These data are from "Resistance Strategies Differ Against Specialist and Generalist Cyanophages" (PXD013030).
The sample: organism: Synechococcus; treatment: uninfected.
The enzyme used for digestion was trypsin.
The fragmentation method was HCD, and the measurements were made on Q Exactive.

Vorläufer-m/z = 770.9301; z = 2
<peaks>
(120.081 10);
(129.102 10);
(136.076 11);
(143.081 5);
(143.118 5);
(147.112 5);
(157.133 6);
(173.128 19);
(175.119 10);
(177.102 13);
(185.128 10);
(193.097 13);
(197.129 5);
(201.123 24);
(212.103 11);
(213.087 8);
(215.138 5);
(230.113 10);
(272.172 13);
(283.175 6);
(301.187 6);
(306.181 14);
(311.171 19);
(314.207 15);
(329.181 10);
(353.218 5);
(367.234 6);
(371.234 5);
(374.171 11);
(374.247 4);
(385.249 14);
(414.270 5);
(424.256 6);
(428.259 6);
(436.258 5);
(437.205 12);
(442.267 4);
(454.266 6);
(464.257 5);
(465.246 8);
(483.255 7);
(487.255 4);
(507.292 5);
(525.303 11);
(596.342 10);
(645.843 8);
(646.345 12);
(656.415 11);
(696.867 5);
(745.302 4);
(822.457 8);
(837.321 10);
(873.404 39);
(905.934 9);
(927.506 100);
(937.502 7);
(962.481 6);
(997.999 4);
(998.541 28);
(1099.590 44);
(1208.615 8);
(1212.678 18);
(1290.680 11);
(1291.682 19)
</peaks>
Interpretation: AASVLTAPMASIGVPR
How sure: very high
PTMs: none; Formula: C67H117N19O20S; Monoisotopic mass: 1539.8443 Da; Mass error: +0.9 ppm; Matched intensity: 52%; Neutral mass: 1539.846 Da; Residues the ladder does not order: P8-I12, G13-V14
Ion assignments: {"y1": 175.12, "y2": 272.17, "y4": 428.26, "y9": 927.51, "y9 2+": 464.26, "y10": 998.54, "y11": 1099.59, "y12": 1212.68, "b2": 143.08, "b3": 230.11, "b4": 329.18, "b5": 442.27, "b3-H2O": 212.10, "b4-H2O": 311.17, "b5-H2O": 424.26, "b6-H2O": 525.30, "b7-H2O": 596.34, "a4": 301.19, "a5": 414.27, "int SI-CO": 173.13, "int VP": 197.13, "int SI": 201.12, "int LT": 215.14, "int VLT": 314.21, "int IGVP": 367.23}